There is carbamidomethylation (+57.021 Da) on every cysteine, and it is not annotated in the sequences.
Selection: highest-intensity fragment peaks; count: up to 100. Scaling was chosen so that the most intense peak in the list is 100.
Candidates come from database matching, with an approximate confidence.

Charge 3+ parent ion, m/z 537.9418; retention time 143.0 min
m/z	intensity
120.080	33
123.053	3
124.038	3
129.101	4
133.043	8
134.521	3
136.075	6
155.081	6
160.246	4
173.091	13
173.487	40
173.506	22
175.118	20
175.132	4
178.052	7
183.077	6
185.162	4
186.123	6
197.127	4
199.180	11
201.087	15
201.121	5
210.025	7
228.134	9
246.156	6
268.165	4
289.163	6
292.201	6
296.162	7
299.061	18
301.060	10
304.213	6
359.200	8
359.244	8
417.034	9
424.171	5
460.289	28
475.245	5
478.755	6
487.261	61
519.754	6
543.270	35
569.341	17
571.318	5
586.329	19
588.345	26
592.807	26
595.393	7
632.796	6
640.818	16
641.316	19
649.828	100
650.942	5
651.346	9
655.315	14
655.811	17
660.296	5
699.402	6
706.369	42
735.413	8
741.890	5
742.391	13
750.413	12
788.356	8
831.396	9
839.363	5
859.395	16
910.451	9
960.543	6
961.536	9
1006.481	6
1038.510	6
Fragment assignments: 175.118 = y(1) +R, 246.156 = y(2) +A, 359.244 = y(3) +I, 460.289 = y(4) +T, 588.345 = y(5) +Q, 735.413 = y(6) +F, 543.270 = y(9)^2 +E[Cation:Na]QA, 592.807 = y(10)^2 +V, 649.828 = y(11)^2 +N, 706.369 = y(12)^2 +I, 741.890 = y(13)^2 +A, 201.087 = b(2) +EA, 571.318 = y(5)-NH3, 640.818 = y(11)-H2O^2, 641.316 = y(11)-NH3^2, 183.077 = b(2)-H2O, 296.162 = b(3)-H2O, 660.296 = b(6)-H2O, 788.356 = b(7)-H2O, 859.395 = b(8)-H2O, 173.091 = a(2), 228.134 = internal-IN, 120.080 = imm F
First choice: EAINVEQAFQTIAR with a sodium ion in place of a proton (+21.982 Da) (unlocalised)
How sure: fairly confident, 90%
Could also be: none found
From protein: Ras-related protein Rab-7a (Rab7a, P51150)
Position in protein: 158-171
Species: Mus musculus

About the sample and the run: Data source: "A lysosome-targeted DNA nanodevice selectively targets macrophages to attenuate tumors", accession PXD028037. Biological source: Mus musculus. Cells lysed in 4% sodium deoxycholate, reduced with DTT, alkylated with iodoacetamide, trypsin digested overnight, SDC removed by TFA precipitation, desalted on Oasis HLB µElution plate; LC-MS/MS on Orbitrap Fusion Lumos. Proteolysis was carried out with trypsin. Fragmentation by HCD; spectra measured on Orbitrap Fusion Lumos.